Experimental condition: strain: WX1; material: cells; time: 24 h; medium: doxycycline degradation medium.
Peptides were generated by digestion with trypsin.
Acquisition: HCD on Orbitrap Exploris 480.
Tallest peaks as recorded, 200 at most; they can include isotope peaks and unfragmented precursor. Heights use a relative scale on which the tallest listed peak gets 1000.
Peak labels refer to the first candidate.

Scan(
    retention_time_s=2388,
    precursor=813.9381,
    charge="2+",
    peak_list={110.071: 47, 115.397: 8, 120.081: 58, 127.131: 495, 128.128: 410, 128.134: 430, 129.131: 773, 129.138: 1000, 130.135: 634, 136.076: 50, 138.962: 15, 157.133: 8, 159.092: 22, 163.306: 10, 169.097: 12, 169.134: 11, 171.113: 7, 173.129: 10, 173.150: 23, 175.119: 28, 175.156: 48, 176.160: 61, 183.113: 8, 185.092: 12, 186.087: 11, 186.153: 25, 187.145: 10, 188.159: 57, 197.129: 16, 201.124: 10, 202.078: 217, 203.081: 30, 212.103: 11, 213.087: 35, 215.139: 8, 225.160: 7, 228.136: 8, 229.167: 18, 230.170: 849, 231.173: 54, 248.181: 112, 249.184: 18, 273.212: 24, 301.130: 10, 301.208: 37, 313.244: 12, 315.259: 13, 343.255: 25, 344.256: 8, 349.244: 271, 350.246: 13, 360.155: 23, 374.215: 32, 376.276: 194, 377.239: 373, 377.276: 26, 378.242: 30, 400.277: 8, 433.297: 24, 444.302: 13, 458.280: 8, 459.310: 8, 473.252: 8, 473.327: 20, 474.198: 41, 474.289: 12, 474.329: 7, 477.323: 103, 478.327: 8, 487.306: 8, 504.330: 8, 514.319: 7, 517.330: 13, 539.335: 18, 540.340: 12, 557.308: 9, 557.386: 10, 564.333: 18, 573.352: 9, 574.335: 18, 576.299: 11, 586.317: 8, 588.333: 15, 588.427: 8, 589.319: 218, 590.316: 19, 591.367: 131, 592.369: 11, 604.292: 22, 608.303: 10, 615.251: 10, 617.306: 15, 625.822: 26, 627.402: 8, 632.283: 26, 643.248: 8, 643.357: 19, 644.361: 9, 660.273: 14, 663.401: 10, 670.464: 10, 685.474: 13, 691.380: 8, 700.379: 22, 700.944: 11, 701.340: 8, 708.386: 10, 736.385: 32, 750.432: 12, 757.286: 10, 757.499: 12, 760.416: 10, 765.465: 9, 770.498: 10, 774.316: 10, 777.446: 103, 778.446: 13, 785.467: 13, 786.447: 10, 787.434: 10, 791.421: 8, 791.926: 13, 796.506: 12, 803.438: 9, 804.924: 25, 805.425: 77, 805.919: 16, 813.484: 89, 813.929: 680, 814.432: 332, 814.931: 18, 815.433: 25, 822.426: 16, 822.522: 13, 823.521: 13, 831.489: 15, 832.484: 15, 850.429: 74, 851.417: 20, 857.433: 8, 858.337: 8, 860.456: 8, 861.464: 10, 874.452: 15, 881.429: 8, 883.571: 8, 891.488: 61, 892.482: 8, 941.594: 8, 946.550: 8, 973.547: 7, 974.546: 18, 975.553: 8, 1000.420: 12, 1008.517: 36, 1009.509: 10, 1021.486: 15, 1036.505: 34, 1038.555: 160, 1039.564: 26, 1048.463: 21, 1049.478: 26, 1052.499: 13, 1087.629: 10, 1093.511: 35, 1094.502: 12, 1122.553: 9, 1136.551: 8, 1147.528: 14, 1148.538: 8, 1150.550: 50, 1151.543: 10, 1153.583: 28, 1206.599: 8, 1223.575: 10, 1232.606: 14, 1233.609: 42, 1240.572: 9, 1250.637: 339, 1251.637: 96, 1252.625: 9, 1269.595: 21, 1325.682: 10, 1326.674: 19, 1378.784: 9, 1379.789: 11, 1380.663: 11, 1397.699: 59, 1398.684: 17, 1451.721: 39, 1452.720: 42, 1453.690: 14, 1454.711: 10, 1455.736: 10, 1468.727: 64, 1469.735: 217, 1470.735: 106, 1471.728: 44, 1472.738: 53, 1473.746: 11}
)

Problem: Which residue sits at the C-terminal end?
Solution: K = lysine.

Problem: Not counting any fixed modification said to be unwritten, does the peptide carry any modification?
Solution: Yes, the peptide bears a TMT 6/10/11-plex tag on the N-terminus and a TMT 6/10/11-plex tag on K9.

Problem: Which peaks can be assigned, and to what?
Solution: 376.276 (y1 +K[+229.1629]); 477.323 (y2 +T); 591.367 (y3 +N); 777.446 (y4 +W); 891.488 (y5 +N); 1038.555 (y6 +F); 1153.583 (y7 +D); 1250.637 (y8 +P); 625.822 (y8 2+); 377.239 (b1 +[+229.1629]-F); 474.289 (b2 +P); 589.319 (b3 +D); 736.385 (b4 +F); 850.429 (b5 +N); 1036.505 (b6 +W); 1150.550 (b7 +N); 459.310 (y2-H2O); 573.352 (y3-H2O); 574.335 (y3-NH3); 760.416 (y4-NH3); 1136.551 (y7-NH3); 617.306 (y8-NH3 2+); 349.244 (a1); 1008.517 (a6); 1122.553 (a7); 805.425 (prec-NH3 2+); 185.092 (internal PD-CO); 213.087 (internal PD); 301.130 (internal NW); 360.155 (internal PDF); 474.198 (internal PDFN); 660.273 (internal PDFNW); 774.316 (internal PDFNWN); 120.081 (immonium F); 159.092 (immonium W); 230.170 (whole tag); 127.131 (tag reporter); 128.128 (tag reporter); 128.134 (tag reporter); 129.131 (tag reporter); 129.138 (tag reporter); 130.135 (tag reporter); 231.173 (whole tag M+1); 350.246 (a1 M+1); 377.276 (y1 M+1); 378.242 (b1 M+1); 478.327 (y2 M+1); 592.369 (y3 M+1); 778.446 (y4 M+1); 1039.564 (y6 M+1); 1251.637 (y8 M+1)

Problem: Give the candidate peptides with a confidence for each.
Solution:
* [+229.1629]-FPDFNWNTK[+229.1629] [0.99]

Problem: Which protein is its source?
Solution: Organic solvent tolerance protein OstA (AOB46_20335, A0A0N0ZSD5, Chryseobacterium indologenes), residues 520 to 528; the same sequence is also encoded elsewhere (other genes: 5).

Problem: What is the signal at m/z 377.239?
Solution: The peak at m/z 377.239 is b1: the first residue (F), charge 1+.